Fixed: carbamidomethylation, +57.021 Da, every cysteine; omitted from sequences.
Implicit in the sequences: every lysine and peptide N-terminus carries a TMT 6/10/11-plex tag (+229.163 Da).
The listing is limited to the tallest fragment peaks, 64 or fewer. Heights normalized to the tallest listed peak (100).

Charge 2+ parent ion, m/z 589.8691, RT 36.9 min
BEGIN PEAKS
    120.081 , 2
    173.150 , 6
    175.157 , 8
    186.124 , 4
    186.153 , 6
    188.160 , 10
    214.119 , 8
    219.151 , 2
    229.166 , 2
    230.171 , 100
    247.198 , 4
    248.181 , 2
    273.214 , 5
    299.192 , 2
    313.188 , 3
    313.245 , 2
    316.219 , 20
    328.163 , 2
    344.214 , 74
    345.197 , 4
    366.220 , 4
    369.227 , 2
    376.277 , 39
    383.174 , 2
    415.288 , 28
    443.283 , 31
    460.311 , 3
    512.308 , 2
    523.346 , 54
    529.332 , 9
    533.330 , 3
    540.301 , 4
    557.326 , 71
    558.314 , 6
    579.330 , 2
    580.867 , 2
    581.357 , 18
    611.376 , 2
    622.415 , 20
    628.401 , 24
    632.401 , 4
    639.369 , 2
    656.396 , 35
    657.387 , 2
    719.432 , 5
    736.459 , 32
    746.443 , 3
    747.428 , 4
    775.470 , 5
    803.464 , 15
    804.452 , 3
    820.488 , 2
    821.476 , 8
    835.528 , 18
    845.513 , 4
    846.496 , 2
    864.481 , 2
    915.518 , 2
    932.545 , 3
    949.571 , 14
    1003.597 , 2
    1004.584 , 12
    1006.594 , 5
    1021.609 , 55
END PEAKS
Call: NGGVVFK - likely, 80% / another sequence or form - long shot, 20%
Precursor neutral mass: 1177.724 Da
Annotated peaks:
  376.277 y1
  523.346 y2
  622.415 y3
  835.528 y6
  344.214 b1
  557.326 b4
  656.396 b5
  803.464 b6
  540.301 b4-NH3
  639.369 b5-NH3
  316.219 a1
  529.332 a4
  628.401 a5
  775.470 a6
  580.867 parent-H2O++
  581.357 parent-NH3++
  214.119 GGV internal
  313.188 GGVV internal
  120.081 imm F
  230.171 tag ion

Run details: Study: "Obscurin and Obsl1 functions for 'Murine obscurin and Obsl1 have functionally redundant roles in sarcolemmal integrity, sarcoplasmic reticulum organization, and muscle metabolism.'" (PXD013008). Sample origin: Mus musculus. Sample details: run type: fraction series; material: soleus muscle. The peptides result from digestion with trypsin. Acquisition details: instrument LTQ Orbitrap Elite, fragmentation HCD.